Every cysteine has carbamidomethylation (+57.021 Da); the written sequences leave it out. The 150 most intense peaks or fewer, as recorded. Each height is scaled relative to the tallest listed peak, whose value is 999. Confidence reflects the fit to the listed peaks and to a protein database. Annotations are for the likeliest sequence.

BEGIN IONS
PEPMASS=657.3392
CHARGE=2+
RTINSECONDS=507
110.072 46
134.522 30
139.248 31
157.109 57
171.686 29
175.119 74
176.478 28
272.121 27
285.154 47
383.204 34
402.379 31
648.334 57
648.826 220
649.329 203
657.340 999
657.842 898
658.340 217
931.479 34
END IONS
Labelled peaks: y1+ at 175.119, y7+ at 931.479, b3+ at 383.204, y1-H2O+ at 157.109, parent-H2O++ at 648.334, parent-NH3++ at 648.826, parent++ at 657.340, imm. H at 110.072, parent-NH3++ M+1 at 649.329, parent++ M+1 at 657.842, parent++ M+2 at 658.340
Leading candidate: RPEVQHYQTR
Confidence: weak
Runners-up: none found

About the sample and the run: Protein digestion was performed with trypsin. Fragmentation by HCD.